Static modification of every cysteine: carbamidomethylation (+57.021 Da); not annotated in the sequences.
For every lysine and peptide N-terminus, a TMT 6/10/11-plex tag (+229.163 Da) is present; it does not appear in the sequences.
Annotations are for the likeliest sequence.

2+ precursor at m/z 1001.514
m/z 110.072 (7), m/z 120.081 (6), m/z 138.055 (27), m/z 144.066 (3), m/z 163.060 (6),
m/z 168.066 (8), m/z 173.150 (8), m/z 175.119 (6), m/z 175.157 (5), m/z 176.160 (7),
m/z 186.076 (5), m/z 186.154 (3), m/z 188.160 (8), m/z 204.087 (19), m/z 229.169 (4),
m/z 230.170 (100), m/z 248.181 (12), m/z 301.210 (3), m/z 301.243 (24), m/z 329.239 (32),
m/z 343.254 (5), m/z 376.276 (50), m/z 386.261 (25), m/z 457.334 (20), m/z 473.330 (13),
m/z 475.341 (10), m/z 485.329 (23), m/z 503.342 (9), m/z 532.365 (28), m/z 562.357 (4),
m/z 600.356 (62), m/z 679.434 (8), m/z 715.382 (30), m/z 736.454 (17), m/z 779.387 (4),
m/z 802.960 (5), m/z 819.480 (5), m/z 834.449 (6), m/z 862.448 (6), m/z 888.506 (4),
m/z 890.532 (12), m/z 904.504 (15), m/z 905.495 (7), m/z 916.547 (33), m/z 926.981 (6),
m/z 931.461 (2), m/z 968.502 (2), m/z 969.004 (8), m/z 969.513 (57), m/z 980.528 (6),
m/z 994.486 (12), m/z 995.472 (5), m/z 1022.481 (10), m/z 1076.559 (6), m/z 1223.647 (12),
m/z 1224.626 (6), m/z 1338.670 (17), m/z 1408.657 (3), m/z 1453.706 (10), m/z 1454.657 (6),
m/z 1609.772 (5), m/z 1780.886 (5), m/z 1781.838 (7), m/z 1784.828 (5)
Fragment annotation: 376.276 -> y1 +K; 475.341 -> y2 +V; 532.365 -> y3 +G; 679.434 -> y4 +F; 736.454 -> y5 +G; 329.239 -> b1 +V; 386.261 -> b2 +G; 485.329 -> b3 +V; 600.356 -> b4 +N[+0.9840]; 715.382 -> b5 +D; 862.448 -> b6 +F; 1022.481 -> b7 +C; 916.547 -> y7-CH4SO; 1223.647 -> y9-CH4SO; 1338.670 -> y10-CH4SO; 1453.706 -> y11-CH4SO; 301.243 -> a1; 457.334 -> a3; 994.486 -> a7; 969.513 -> prec-CH4SO++; 120.081 -> F immonium; 230.170 -> whole tag
Top hit: VGVN[+0.9840]DFCPM[+15.9949]GFGVK
Certainty: 0.80
Next best: VGVN[+0.9840]DFCP[+15.9949]MGFGVK 0.15
The peaks do not settle the modification site.
Protein match: Biglycan (BGN, P21810)
Residues: 315-328
Measured neutral mass: 2001.013 Da

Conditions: Taxon: Homo sapiens. Experimental condition: run type: fraction series; material: synovial tissue; mixed groups: rheumatoid arthritis pools and osteoarthritis pools; extract: high pH reversed-phase peptide fraction. Proteins were subjected to digestion with trypsin. Acquired on Q Exactive with HCD.